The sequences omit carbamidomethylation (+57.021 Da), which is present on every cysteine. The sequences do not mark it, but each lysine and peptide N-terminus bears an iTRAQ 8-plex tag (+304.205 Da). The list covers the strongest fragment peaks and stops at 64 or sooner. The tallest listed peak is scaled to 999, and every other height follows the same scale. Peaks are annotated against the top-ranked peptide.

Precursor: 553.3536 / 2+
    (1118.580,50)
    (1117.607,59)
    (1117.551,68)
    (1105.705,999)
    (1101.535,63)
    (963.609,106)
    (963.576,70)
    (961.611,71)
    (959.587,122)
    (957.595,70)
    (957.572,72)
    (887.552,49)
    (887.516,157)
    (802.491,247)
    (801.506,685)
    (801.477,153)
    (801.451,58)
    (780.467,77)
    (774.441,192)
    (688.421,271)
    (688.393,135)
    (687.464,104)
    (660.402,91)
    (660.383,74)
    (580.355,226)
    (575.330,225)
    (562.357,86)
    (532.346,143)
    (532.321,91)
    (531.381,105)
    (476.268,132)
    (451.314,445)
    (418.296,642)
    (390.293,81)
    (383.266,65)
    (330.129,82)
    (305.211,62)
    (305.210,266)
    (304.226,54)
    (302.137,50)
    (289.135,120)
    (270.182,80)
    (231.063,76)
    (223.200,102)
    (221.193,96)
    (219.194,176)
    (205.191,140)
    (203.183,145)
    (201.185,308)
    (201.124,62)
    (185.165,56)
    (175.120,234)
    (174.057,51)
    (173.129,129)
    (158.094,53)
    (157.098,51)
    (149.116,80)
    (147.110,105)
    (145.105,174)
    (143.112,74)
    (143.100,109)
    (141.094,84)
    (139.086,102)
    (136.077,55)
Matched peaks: 175.120 [y(1)], 476.268 [y(4)], 575.330 [y(5)], 688.421 [y(6)], 418.296 [b(1)], 531.381 [b(2)], 687.464 [b(4)], 158.094 [y(1)-NH3], 289.135 [y(2)-NH3], 1105.705 [parent], 305.211 [intact tag]
Peptide call: LIVGLMR
Chance of being right: 75%
Runners-up: something else - 25%

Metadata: The sample derives from Felis catus. Digestion protease: trypsin. Acquisition was done on TripleTOF 5600.